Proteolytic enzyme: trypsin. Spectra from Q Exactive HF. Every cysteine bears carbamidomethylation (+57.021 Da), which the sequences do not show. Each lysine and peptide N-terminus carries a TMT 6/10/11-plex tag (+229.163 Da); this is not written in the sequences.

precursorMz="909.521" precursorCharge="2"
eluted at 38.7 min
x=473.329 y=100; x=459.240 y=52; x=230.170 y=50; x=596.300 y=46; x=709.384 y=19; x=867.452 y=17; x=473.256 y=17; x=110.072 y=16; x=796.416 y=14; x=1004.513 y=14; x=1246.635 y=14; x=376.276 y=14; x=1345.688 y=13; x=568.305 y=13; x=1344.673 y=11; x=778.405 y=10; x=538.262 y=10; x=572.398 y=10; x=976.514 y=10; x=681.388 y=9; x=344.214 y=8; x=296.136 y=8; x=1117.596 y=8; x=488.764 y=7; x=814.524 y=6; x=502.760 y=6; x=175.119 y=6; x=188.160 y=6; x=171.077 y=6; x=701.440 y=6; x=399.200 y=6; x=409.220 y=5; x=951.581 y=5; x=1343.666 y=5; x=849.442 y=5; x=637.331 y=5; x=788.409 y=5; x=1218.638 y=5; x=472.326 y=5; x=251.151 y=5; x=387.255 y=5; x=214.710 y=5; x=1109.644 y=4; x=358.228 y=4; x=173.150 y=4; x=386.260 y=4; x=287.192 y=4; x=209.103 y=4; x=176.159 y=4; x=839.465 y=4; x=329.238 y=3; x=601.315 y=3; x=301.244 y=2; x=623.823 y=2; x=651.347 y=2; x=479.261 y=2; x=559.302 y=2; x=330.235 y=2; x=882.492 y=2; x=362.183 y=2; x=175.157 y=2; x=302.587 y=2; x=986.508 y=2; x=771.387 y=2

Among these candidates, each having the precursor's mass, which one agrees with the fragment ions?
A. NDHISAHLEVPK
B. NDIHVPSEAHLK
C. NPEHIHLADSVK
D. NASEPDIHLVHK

A: NDHISAHLEVPK.

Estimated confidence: very high
Fragment matches:
imm(H) 110.072
internal-AH 209.103
tag ion 230.170
internal-HI 251.151
internal-SAH 296.136
b_1 344.214
y_1 376.276
internal-HISA 409.220
b_2 459.240
y_2 473.329
internal-HLEV 479.261
b_7 2+ 502.760
b_8 2+ 559.302
a_3 568.305
y_3 572.398
b_3 596.300
b_9 2+ 623.823
a_4 681.388
y_4 701.440
b_4 709.384
b_5-H2O 778.405
b_5 796.416
y_5 814.524
b_6-H2O 849.442
b_6 867.452
y_6 951.581
a_7 976.514
b_7-H2O 986.508
b_7 1004.513
y_8 1109.644
b_8 1117.596
a_9 1218.638
b_9 1246.635